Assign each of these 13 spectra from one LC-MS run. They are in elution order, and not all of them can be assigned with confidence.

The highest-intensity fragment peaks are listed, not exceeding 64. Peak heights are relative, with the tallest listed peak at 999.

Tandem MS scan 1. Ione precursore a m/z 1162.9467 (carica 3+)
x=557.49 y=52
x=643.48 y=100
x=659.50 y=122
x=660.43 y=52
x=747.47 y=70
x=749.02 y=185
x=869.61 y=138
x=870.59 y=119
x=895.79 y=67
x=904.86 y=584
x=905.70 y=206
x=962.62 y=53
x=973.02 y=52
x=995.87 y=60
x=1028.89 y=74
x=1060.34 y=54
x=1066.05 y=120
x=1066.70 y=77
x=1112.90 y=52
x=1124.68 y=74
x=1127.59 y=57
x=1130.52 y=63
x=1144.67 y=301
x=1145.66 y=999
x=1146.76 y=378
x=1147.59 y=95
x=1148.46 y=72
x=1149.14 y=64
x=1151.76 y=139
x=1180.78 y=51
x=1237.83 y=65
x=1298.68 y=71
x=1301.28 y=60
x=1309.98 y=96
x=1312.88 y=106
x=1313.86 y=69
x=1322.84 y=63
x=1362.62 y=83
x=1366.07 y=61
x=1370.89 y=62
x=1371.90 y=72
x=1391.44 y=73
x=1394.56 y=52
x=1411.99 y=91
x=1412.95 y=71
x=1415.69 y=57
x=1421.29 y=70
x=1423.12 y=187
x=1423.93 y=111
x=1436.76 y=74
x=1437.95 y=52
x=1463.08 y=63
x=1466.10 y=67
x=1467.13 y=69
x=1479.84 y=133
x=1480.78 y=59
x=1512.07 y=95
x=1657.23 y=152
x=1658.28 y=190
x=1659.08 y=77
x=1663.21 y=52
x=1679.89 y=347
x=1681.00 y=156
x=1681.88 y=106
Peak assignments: 643.48 y5; 749.02 y13^2; 869.61 y7; 904.86 y16^2; 1066.05 y28^3; 1309.98 b23^2; 1423.12 b25^2; 1436.76 b12; 1437.95 b12+i; 1466.10 y26^2; 1479.84 y13-NH3; 1480.78 y13-NH3+i; 1657.23 b29^2; 1679.89 b14; 1681.00 b14+i
Rank 1: YKNEIVVQNINVQDVVIPASESRPEQIVQR plus a sodium ion in place of a proton (+21.982 Da), site not determined
Estimated probability: 40%

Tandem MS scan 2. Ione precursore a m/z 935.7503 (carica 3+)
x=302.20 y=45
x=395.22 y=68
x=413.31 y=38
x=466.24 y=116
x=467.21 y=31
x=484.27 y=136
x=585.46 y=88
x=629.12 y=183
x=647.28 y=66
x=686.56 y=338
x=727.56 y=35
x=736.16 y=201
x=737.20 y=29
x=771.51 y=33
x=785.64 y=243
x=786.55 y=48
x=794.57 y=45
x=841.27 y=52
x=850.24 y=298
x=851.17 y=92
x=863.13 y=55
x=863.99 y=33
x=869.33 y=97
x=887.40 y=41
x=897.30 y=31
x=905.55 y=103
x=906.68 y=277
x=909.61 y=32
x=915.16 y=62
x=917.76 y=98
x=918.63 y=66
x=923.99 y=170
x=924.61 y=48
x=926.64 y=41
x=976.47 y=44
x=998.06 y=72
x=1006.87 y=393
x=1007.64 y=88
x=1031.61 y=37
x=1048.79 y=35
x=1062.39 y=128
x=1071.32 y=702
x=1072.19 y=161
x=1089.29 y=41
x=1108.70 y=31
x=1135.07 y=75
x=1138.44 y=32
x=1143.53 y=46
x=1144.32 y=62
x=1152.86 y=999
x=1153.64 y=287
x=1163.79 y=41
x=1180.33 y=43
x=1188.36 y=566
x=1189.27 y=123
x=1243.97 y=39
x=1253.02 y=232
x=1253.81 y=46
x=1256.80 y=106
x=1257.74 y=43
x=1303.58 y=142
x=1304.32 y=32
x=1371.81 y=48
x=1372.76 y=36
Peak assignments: 302.20 b3; 484.27 b5-H2O; 585.46 y5; 647.28 b6-H2O; 686.56 y11^2; 736.16 y12^2; 771.51 y6; 785.64 y13^2; 850.24 y14^2; 869.33 y7-NH3 or y22^3; 906.68 y15^2; 976.47 b9-H2O; 1006.87 y17^2; 1062.39 y18-H2O^2 or y18-NH3^2; 1071.32 y18^2; 1152.86 y19^2; 1188.36 y20^2; 1253.02 y21^2; 1303.58 y22^2
Rank 1: EATEAYEEALEVVNSFHN[Deamidated]WGESHR
Estimated probability: 65%
Next best: EATEAYEEALEVVN[Deamidated]SFHNWGESHR, 30%
The doubt is over which residue is modified.

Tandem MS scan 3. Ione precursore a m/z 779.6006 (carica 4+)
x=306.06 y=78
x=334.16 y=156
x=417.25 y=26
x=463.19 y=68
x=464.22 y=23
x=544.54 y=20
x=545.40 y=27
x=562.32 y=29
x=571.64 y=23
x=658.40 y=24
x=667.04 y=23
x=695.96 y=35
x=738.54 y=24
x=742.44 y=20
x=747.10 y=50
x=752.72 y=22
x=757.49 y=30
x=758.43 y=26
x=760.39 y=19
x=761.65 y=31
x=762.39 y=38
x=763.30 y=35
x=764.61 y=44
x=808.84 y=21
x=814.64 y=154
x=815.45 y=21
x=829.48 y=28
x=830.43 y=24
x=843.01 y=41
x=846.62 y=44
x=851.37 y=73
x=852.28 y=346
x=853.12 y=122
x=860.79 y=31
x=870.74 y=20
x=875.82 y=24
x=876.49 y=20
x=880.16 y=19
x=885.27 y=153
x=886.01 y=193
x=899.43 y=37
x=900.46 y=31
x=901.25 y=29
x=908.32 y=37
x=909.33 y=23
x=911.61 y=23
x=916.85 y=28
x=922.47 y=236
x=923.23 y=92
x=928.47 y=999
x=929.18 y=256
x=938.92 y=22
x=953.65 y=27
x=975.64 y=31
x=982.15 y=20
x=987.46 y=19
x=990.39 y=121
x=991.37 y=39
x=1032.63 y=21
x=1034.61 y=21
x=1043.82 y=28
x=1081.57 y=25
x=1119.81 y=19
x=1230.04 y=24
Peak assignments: no ion series assigned
Rank 1: not identified

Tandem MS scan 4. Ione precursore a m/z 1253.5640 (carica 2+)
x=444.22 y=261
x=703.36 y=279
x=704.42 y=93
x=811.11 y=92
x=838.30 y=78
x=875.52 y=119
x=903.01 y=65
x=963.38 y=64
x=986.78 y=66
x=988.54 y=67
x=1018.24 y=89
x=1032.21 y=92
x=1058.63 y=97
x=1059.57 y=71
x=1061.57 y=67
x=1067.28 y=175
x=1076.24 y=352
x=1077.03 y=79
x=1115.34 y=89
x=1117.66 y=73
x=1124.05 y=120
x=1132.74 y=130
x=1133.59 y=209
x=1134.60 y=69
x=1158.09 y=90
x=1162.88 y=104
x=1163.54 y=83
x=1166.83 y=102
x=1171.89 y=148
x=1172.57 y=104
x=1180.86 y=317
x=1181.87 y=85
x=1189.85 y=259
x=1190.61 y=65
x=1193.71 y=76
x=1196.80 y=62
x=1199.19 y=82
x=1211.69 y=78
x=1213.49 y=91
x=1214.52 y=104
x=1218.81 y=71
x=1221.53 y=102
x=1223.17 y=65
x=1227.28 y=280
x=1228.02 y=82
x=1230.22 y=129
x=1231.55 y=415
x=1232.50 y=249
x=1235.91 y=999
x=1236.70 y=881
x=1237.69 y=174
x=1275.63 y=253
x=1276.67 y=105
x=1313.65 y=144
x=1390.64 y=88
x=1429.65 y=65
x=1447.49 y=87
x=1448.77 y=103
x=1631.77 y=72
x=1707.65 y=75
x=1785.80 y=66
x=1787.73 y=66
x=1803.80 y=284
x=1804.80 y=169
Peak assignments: 444.22 y4; 703.36 y6; 704.42 y6+i; 875.52 y8; 988.54 y9; 1059.57 y10; 1061.57 b9-NH3; 1076.24 y19^2; 1132.74 y20^2; 1196.80 y21^2; 1213.49 b10-H2O; 1214.52 b10-NH3; 1231.55 b10; 1232.50 b10+i; 1275.63 y12; 1276.67 y12+i; 1429.65 b12-H2O; 1447.49 b12; 1631.77 b14; 1785.80 b16-H2O; 1803.80 b16; 1804.80 b16+i
Rank 1: NQLPEYGYLDSEALGDC[Carbamidomethyl]VPSLK + a potassium ion in place of a proton (+37.956 Da) (site open)
Estimated probability: 40%

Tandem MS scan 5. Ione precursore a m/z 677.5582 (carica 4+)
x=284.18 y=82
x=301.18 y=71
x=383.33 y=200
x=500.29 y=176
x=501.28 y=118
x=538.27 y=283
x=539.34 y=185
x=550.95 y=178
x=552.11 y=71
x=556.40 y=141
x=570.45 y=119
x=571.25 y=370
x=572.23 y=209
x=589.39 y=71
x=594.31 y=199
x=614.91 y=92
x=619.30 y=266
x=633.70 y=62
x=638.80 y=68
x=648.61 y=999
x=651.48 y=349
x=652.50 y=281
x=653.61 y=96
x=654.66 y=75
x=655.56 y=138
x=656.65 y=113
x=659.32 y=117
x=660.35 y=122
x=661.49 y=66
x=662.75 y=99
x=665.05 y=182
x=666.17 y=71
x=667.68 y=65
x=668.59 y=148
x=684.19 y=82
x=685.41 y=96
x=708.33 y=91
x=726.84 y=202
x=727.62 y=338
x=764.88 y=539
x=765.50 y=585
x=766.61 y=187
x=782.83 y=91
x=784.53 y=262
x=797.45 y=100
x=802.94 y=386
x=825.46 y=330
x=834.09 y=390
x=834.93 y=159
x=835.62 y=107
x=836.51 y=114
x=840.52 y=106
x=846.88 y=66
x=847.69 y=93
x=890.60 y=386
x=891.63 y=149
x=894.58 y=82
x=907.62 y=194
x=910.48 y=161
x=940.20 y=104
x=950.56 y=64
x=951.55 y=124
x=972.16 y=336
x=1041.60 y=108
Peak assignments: 383.33 y7^2; 648.61 b11^2; 765.50 y7; 766.61 y7+i; 784.53 b14^2; 834.09 b15^2; 846.88 y15^2; 890.60 y16^2; 894.58 y8; 907.62 b16^2; 910.48 b8-H2O; 940.20 y17^2; 972.16 b17^2; 1041.60 y9
Rank 1: AYHEQLSVSEISNAVFEPASMMTK with a potassium ion in place of a proton (+37.956 Da); the site is not settled
Estimated probability: 40%

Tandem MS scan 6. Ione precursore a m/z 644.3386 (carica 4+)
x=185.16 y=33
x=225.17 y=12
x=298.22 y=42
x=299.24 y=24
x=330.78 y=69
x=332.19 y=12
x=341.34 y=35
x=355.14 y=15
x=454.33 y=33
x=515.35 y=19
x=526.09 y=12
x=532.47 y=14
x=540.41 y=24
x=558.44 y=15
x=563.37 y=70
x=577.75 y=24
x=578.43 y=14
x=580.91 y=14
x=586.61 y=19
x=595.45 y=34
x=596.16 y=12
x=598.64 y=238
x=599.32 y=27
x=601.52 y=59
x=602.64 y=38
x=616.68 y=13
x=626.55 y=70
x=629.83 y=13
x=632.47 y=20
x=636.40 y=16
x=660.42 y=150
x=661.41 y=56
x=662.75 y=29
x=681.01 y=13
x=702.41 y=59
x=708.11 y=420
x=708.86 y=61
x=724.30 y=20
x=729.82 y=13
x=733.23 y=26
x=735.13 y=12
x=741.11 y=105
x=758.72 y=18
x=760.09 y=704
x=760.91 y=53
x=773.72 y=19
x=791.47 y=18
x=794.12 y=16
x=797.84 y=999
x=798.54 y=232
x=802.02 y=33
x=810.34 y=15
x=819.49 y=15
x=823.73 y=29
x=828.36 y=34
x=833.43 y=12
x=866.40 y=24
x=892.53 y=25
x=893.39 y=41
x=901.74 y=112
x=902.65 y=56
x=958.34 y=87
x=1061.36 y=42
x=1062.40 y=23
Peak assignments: 185.16 b2; 298.22 b3; 330.78 y6^2; 454.33 b5; 563.37 y5; 660.42 y6; 661.41 y6+i; 702.41 b7; 708.11 y19^3; 741.11 y20^3; 760.09 y21^3; 797.84 y22^3; 892.53 b17-H2O^2; 901.74 b17^2; 958.34 b18^2
Rank 1: ALIGVPEHISFTDLASQLPPSFGR and a sodium ion in place of a proton (+21.982 Da), position not fixed by the fragments
Estimated probability: 90%

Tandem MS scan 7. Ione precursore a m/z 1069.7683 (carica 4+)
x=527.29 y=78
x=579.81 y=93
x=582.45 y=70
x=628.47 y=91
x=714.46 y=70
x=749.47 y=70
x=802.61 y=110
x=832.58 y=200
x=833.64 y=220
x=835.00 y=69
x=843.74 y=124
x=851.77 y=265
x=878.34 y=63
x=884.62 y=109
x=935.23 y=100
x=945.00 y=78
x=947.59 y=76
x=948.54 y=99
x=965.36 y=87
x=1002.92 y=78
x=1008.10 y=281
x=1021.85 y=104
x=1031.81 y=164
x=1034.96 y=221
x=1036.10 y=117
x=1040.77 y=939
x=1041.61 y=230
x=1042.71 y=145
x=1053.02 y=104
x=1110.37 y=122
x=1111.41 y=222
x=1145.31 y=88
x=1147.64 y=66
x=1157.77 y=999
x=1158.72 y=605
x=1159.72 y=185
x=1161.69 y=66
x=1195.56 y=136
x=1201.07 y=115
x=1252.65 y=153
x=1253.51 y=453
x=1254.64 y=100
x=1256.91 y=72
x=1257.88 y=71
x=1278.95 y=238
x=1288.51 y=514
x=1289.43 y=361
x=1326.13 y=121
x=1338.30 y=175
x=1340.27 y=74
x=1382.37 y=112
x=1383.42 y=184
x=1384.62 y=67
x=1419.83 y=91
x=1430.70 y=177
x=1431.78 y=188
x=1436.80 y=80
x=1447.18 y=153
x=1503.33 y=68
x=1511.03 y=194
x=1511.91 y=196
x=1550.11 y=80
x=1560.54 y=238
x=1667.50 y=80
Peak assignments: no ion series assigned
Rank 1: unidentified

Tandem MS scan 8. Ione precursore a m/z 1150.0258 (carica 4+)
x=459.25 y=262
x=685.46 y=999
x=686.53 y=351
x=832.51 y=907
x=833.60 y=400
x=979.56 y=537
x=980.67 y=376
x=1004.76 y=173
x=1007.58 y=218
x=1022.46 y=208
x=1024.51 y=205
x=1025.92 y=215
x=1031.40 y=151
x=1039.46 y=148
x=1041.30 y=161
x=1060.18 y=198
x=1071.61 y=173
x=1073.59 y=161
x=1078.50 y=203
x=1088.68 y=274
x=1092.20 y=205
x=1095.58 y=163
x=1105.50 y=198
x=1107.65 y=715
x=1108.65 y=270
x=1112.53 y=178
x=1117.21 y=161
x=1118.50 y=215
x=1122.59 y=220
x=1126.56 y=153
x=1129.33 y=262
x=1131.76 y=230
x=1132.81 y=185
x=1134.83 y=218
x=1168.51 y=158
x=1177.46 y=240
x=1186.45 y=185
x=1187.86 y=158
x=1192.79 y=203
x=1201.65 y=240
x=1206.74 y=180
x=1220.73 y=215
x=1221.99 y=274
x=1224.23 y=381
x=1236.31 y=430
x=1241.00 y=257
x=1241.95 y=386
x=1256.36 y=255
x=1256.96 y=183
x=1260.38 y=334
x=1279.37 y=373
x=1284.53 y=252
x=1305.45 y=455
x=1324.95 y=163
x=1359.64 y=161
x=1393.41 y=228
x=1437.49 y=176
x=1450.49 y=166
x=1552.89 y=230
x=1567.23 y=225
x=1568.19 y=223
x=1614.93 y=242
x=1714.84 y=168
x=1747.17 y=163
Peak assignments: 459.25 y5; 685.46 y7; 686.53 y7+i; 832.51 y8; 833.60 y8+i; 979.56 y9; 980.67 y9+i; 1007.58 b9-H2O; 1107.65 y10; 1108.65 y10+i; 1122.59 b10; 1220.73 y11; 1221.99 y21^2; 1279.37 y22^2; 1393.41 y24^2; 1450.49 y25^2; 1567.23 y27^2; 1614.93 y28-H2O^2
Rank 1: TYSHPPQLTPTQLSFNDINSM[Oxidation]YC[Carbamidomethyl]VGNDELIQFFPEGLGGR + a potassium ion in place of a proton (+37.956 Da) (site open)
Estimated probability: 40%

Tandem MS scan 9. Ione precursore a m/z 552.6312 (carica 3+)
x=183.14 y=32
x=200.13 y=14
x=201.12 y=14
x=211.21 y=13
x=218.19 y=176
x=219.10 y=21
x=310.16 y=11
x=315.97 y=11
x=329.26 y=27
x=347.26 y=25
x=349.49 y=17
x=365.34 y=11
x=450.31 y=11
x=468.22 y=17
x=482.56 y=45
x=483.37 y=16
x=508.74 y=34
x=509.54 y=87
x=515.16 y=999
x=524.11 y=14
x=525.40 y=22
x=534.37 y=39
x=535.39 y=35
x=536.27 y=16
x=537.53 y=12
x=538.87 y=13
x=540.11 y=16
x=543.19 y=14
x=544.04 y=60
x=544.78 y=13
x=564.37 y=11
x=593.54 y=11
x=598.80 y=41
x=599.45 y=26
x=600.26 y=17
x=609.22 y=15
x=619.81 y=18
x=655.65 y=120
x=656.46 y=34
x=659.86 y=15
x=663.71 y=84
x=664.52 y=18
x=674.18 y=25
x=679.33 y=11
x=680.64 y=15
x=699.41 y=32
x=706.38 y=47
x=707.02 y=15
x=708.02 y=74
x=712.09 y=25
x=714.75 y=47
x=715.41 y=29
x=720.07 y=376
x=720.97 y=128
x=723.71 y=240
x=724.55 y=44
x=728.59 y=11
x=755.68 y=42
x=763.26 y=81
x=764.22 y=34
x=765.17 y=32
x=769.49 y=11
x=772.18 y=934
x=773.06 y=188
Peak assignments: no ion series assigned
Rank 1: not identified

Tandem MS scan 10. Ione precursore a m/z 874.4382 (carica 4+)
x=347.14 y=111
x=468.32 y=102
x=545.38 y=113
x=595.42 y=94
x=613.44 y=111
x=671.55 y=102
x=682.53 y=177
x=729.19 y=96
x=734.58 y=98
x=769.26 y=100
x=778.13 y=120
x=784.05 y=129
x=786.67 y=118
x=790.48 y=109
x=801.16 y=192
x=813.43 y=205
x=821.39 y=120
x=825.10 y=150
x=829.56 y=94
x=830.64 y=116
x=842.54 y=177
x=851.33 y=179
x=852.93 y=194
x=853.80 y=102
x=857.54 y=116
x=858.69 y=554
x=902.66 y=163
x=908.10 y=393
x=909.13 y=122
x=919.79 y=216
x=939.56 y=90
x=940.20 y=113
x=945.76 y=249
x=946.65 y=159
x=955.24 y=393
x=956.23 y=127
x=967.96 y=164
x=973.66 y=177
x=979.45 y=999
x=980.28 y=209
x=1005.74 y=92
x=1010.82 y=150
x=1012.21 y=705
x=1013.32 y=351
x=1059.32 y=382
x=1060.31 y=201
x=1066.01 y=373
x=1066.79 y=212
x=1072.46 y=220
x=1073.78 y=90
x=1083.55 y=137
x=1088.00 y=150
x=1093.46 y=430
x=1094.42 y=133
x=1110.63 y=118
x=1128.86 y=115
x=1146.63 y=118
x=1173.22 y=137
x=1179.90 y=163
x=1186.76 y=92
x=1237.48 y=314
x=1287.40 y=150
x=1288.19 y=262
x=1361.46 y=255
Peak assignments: 545.38 y5; 682.53 y6; 829.56 y7; 851.33 y15^2; 858.69 y23^3; 908.10 y24^3; 955.24 y17^2; 979.45 y26^3; 1012.21 y18^2; 1066.01 y28^3; 1093.46 y19^2; 1179.90 y21^2; 1186.76 y10; 1237.48 y22^2; 1361.46 y24^2
Rank 1: LGEC[Carbamidomethyl]VTNFTDTAYIAHLESSVIN[Deamidated]EFHLALTK
Estimated probability: 75%
Next best: LGEC[Carbamidomethyl]VTNFTDTAYIAHLESSVINEFHLALTK picked at isotope +1, 10%
Either deamidation, or the instrument picked a heavier isotope.

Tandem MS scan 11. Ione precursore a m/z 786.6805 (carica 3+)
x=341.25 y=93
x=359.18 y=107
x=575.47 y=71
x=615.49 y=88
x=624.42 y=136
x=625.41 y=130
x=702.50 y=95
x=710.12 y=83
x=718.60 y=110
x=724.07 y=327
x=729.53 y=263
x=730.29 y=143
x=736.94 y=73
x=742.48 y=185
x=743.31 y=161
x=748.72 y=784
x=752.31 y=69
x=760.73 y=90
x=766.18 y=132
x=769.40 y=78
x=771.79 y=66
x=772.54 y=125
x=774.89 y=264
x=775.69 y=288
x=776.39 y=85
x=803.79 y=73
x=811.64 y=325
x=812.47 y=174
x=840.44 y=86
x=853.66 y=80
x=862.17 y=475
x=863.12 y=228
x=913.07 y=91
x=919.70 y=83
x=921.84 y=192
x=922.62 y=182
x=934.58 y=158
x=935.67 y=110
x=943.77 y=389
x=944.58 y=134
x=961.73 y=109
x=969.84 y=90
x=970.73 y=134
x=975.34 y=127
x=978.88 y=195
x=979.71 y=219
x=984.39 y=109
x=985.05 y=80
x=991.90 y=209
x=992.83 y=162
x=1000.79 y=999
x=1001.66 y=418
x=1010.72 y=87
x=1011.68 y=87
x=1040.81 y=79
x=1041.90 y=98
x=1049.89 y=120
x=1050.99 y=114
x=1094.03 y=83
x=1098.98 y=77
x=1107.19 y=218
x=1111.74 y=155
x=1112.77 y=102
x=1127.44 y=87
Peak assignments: 359.18 b3; 811.64 y13^2 or y6; 862.17 y14^2; 943.77 y15^2; 984.39 b16^2; 1000.79 y16^2; 1040.81 b17-H2O^2; 1049.89 b17^2; 1111.74 y9; 1112.77 y9+i
Rank 1: DGWNYTPLFDTAQWSFMLK, carrying a potassium ion in place of a proton (+37.956 Da) at an undetermined site
Estimated probability: 90%

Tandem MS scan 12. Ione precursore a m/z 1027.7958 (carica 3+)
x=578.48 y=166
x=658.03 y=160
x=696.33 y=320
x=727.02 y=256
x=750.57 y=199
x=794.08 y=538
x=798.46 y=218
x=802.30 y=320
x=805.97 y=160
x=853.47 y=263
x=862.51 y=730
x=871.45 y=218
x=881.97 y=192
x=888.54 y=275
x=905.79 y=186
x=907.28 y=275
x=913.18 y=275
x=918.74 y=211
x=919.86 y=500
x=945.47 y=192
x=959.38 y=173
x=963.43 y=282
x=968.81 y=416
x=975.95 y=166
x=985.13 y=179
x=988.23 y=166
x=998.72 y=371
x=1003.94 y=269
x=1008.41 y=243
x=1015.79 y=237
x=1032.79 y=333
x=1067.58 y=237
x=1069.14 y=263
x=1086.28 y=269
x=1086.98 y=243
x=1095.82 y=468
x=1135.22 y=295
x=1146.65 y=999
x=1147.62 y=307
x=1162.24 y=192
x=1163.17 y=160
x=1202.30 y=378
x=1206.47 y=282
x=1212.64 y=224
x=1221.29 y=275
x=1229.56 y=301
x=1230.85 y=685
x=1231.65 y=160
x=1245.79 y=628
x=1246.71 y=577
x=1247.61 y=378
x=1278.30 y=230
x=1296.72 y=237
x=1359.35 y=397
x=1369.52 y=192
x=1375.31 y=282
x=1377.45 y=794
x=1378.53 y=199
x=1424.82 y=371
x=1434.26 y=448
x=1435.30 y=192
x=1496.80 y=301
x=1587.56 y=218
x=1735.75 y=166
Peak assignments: no ion series assigned
Rank 1: unidentified

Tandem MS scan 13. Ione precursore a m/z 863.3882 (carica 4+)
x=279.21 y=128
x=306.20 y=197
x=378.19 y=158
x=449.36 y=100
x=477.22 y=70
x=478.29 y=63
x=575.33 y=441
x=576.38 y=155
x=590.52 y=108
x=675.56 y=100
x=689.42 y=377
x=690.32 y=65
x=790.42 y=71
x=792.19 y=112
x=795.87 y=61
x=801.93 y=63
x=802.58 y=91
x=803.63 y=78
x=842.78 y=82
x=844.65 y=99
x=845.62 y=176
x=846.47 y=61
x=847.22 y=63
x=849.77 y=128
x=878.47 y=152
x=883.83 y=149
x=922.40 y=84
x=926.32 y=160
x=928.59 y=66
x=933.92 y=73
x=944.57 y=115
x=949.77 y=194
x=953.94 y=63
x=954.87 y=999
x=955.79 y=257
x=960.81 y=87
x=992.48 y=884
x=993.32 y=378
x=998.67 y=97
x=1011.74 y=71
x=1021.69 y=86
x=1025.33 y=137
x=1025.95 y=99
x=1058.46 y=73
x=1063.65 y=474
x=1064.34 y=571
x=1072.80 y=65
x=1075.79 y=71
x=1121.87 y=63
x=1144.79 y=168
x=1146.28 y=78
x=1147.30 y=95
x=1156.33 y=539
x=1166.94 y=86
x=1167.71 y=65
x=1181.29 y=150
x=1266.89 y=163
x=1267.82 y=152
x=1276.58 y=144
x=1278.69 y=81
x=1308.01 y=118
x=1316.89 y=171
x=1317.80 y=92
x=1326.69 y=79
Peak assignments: no ion series assigned
Rank 1: none found

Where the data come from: Species: Trypanosoma brucei brucei TREU927. Conditions of this sample: strain: TREU927; material: affinity-purified mitoribosomal small subunit assembly intermediate. Digestion protease: trypsin. Tandem mass spectra were obtained on LTQ Orbitrap Elite. Fragments were measured at unit resolution, so match them within 0.5 m/z.